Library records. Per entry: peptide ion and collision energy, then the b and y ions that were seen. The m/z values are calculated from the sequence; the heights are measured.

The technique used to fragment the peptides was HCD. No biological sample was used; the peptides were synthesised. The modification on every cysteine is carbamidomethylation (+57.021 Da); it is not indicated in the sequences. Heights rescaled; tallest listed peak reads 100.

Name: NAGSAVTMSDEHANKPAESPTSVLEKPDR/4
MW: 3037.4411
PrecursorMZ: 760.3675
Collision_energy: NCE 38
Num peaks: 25
175.119 70 y1
186.087 100 b2
243.109 19 b3
330.141 14 b4
387.199 45 y3
472.264 7 y8 2+
515.294 54 y4
571.314 19 y10 2+
614.830 10 y11 2+
644.336 43 y5
757.420 51 y6
763.396 25 y14 2+
847.075 10 y23 3+
856.489 16 y7
884.465 7 y16 2+
943.521 30 y8
988.513 9 y18 2+
1044.568 23 y9
1141.621 57 y10
1219.584 10 y22 2+
1228.653 27 y11
1270.108 10 y23 2+
1357.696 11 y12
1428.733 9 y13
1525.786 37 y14

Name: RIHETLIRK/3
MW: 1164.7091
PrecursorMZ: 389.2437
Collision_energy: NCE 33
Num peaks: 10
147.113 41 y1
204.129 38 b3 2+
268.651 23 b4 2+
270.192 42 b2
407.251 100 b3
416.298 44 y3
448.769 11 y7 2+
529.382 37 y4
630.430 36 y5
759.472 14 y6

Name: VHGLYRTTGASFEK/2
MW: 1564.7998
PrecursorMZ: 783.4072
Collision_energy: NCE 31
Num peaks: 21
147.113 37 y1
237.135 100 b2
276.155 29 y2
294.156 22 b3
423.224 20 y3
510.256 20 y4
528.783 6 b10 2+
572.299 19 b11 2+
581.293 8 y5
636.833 8 y11 2+
665.344 21 y12 2+
710.354 44 b13 2+
733.873 95 y13 2+
985.521 9 b9
1056.558 13 b10
1143.591 8 b11
1159.574 8 y10
1272.658 8 y11
1290.659 13 b12
1329.680 83 y12
1419.702 19 b13

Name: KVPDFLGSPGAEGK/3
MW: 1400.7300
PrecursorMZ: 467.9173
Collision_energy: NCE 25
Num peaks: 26
147.113 1 y1
204.134 9 y2
228.171 6 b2
279.648 80 y6 2+
294.163 1 b5 2+
323.164 7 y7 2+
333.177 4 y3
350.705 7 b6 2+
351.674 1 y8 2+
379.216 6 b7 2+
404.214 4 y4
408.217 1 y9 2+
422.732 3 b8 2+
440.250 12 b4
461.235 23 y5
558.288 100 y6
587.319 77 b5
587.791 3 y12 2+
628.320 3 b13 2+
645.320 15 y7
700.403 7 b6
702.342 77 y8
757.424 25 b7
815.426 3 y9
844.456 12 b8
962.494 1 y10

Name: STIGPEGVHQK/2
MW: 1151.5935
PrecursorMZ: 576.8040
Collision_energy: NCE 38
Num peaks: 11
147.113 26 y1
189.087 47 b2
275.171 12 y2
397.711 24 y7 2+
412.230 59 y3
426.222 26 y8 2+
568.320 43 y5
697.363 25 y6
794.416 42 y7
851.437 100 y8
964.521 19 y9

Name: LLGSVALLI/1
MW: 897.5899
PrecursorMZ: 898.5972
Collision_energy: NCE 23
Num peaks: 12
245.186 4 y2
284.197 2 b3
371.229 3 b4
429.307 4 y4
470.297 12 b5
528.376 3 y5
541.334 53 b6
615.408 2 y6
654.419 100 b7
672.429 5 y7
767.503 68 b8
785.513 1 y8

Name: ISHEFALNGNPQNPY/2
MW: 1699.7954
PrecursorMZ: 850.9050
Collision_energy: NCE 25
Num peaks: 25
182.081 1 y1
279.134 100 y2
338.182 1 b3
393.177 17 y3
467.225 3 b4
542.265 2 b10 2+
590.791 2 b11 2+
614.293 5 b5
618.288 28 y5
654.820 4 b12 2+
685.330 9 b6
711.842 15 b13 2+
732.331 2 y6
760.368 2 b14 2+
789.353 1 y7
798.414 10 b7
903.396 2 y8
912.457 8 b8
969.479 4 b9
1016.480 1 y9
1083.522 35 b10
1087.517 1 y10
1180.575 1 b11
1308.633 10 b12
1422.676 28 b13

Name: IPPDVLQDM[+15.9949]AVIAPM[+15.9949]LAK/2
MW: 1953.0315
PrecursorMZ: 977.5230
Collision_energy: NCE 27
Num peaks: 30
147.113 2 y1
211.144 17 b2
218.150 2 y2
308.197 1 b3
331.234 2 y3
423.224 4 b4
522.292 14 b5
575.322 25 y5
635.376 9 b6
646.359 18 y6
759.443 10 y7
763.435 6 b7
766.415 1 y14 2+
858.512 4 y8
872.455 11 y16 2+
878.462 4 b8
920.981 100 y17 2+
929.549 3 y9
1025.497 1 b9
1076.584 4 y10
1096.534 3 b10
1191.611 9 y11
1195.603 9 b11
1308.687 9 b12
1319.670 8 y12
1379.724 11 b13
1432.754 7 y13
1531.822 3 y14
1646.849 1 y15
1743.902 15 y16

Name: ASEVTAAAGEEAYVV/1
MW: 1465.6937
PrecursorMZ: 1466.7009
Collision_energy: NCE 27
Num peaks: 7
559.272 35 b6
630.309 96 b7
701.346 90 b8
758.368 50 b9
1016.453 100 b11
1087.490 96 b12
1250.554 57 b13

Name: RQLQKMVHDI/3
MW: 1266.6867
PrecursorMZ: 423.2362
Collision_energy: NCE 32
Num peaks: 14
132.102 60 y1
247.129 25 y2
285.167 83 b2
384.188 69 y3
393.226 15 b6 2+
398.251 100 b3
442.760 28 b7 2+
483.256 17 y4
511.290 41 b8 2+
526.310 66 b4
614.297 32 y5
654.405 26 b5
742.392 23 y6
785.445 12 b6

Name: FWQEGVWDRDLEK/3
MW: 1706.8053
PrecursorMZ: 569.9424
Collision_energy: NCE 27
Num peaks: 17
147.113 8 y1
276.155 2 y2
330.687 1 y5 2+
334.155 27 b2
389.239 4 y3
462.214 4 b3
481.241 4 y7 2+
530.775 1 y8 2+
559.285 13 y9 2+
591.256 1 b4
623.807 27 y10 2+
660.367 3 y5
687.836 100 y11 2+
775.394 2 y6
780.876 39 y12 2+
961.474 4 y7
1117.564 3 y9